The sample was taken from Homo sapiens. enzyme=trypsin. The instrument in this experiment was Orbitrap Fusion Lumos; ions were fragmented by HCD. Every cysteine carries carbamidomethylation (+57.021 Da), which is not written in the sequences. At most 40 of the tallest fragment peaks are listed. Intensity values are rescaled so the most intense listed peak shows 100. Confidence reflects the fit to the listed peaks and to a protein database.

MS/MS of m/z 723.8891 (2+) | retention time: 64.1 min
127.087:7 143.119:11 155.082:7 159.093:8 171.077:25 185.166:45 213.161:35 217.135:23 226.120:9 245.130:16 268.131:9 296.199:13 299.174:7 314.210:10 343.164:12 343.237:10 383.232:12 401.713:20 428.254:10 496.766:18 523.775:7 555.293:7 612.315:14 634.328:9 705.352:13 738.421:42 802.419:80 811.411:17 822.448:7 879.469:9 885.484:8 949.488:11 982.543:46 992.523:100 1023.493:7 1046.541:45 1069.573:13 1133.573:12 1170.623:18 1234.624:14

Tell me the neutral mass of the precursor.
1445.764 Da, from (m/z − 1.00728) × 2.

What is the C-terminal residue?
Lysine, symbol K.

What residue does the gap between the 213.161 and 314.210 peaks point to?
The two peaks differ by 101.049; this matches threonine (T), residue mass 101.048.

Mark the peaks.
{"343.237": "y_3", "634.328": "y_6", "802.419": "y_8", "401.713": "y_8²⁺", "949.488": "y_9", "1046.541": "y_10", "523.775": "y_10²⁺", "1133.573": "y_11", "1234.624": "y_12", "213.161": "b_2", "314.210": "b_3", "738.421": "y_8-CH4SO", "885.484": "y_9-CH4SO", "982.543": "y_10-CH4SO", "1069.573": "y_11-CH4SO", "1170.623": "y_12-CH4SO", "296.199": "b_3-H2O", "383.232": "b_4-H2O", "185.166": "a_2", "217.135": "internal PF-CO", "245.130": "internal PF"}

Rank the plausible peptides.
VLTSPFPASGM[+15.9949]PVK
Match probability: 0.95

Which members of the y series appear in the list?
y3, y6, y8, y9, y10, y11 and y12.

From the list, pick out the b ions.
b2 and b3.